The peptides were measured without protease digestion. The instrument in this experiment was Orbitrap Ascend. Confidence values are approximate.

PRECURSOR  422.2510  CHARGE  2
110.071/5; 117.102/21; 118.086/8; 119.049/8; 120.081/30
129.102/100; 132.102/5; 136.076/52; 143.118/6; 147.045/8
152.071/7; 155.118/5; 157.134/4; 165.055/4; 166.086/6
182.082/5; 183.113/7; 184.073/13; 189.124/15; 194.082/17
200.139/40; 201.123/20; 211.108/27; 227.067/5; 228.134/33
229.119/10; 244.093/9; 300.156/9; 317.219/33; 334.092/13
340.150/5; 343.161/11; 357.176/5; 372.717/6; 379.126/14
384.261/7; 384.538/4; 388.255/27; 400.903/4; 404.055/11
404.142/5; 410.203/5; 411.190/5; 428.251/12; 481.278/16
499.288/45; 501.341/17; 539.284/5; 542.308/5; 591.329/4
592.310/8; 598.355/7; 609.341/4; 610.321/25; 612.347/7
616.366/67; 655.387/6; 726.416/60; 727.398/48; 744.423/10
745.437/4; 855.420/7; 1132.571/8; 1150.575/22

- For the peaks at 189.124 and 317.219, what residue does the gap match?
  Peak-to-peak difference 128.095; matches lysine (K), residue mass 128.095.

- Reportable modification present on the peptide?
  None.

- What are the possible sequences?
  VQDLAKAV
Posterior probability: 99%
Alternatives: none

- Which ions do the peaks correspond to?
  118.086 (y1) | 189.124 (y2) | 200.139 (a2) | 201.123 (int. DL-CO) | 211.108 (b2-NH3) | 228.134 (b2) | 229.119 (int. DL) | 244.093 (int. QD) | 300.156 (int. DLA) | 317.219 (y3) | 343.161 (b3) | 357.176 (int. QDL) | 372.717 (y7++) | 384.261 (int. LAKA) | 388.255 (y4) | 428.251 (int. DLAK) | 501.341 (y5) | 598.355 (y6-H2O) | 616.366 (y6) | 726.416 (b7) | 727.398 (y7-NH3) | 744.423 (y7)

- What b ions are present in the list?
  b2, b3 and b7.